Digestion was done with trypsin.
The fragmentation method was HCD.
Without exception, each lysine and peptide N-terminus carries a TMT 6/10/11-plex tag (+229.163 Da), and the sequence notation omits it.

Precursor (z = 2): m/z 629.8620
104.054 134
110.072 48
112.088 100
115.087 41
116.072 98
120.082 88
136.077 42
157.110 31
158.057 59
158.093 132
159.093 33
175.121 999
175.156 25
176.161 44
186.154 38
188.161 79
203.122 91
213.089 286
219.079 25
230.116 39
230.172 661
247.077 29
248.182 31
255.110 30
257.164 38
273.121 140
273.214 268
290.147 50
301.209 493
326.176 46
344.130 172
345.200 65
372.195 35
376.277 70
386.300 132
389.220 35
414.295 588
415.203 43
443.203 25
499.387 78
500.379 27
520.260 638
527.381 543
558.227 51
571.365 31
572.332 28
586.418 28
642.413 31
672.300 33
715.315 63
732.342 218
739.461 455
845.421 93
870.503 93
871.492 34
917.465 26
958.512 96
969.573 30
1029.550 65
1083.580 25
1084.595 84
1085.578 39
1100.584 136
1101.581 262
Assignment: ALLPDMVDR
Estimated confidence: very strong
Modified residues: only the fixed ones | Chemical formula: C52[13C]4H96N13[15N]O16S | Mass error: +11.2 ppm | Matched intensity: 79% | Cleavages seen: 7 of 8 | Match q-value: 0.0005 | Precursor neutral mass: 1257.709 Da | Order taken from the database: P4-D5
Peak assignments:
104.05	imm. M
112.09	imm. R-NH3
157.11	y1-H2O
158.09	y1-NH3
175.12	y1
213.09	internal-PD
230.17	intact tag
247.08	internal-DM
273.12	y2-NH3
273.21	a1
290.15	y2
301.21	b1
326.18	internal-LPD
344.13	internal-PDM
372.20	y3-NH3
386.30	a2
389.22	y3
414.30	b2
443.20	internal-PDMV
499.39	a3
520.26	y4
527.38	b3
558.23	internal-PDMVD
715.32	y6-NH3
732.34	y6
739.46	b5
845.42	y7
870.50	b6
958.51	y8
969.57	b7
1084.60	b8